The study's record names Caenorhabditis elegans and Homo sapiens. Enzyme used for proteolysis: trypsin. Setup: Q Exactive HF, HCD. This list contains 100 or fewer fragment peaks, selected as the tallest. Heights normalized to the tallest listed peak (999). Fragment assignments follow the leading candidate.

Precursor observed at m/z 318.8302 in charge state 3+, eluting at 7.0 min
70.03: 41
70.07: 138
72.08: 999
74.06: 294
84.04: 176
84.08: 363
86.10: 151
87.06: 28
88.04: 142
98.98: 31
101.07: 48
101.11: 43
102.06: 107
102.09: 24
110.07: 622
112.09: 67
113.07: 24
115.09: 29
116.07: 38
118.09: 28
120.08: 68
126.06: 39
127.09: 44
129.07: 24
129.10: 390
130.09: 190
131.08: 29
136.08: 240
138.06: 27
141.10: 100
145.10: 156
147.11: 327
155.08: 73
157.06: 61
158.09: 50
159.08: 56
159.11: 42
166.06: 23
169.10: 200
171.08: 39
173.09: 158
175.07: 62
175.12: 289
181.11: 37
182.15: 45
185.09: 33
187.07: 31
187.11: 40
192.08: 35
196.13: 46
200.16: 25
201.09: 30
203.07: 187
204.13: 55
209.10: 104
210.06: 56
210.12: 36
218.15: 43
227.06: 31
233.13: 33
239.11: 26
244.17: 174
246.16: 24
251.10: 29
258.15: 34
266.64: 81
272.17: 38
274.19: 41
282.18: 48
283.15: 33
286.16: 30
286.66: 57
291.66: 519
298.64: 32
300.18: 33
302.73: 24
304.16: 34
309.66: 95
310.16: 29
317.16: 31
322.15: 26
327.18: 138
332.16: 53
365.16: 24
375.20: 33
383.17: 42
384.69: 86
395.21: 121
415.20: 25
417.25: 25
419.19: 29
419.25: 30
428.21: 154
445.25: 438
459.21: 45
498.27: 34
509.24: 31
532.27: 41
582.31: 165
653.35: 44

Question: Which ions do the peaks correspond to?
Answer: 175.12 is y1 +R, 274.19 is y2 +V, 445.25 is y4 +GN, 582.31 is y5 +H, 291.66 is y5++, 653.35 is y6 +A, 327.18 is y6++, 384.69 is y7++ +D, 428.21 is y8++ +S, 187.11 is b2 +VS, 158.09 is y1-NH3, 283.15 is y5-NH3++, 169.10 is b2-H2O, 159.11 is a2, 72.08 is imm V, 87.06 is imm N, 88.04 is imm D, 110.07 is imm H, 112.09 is imm R-NH3

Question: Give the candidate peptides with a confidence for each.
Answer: VSDAHGNVR
Match confidence: 99%

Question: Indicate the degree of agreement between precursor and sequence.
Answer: Compared with the calculated m/z (318.8299), the error amounts to +0.9 ppm.

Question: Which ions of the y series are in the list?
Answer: y1, y2, y4, y5, y6, y7 and y8.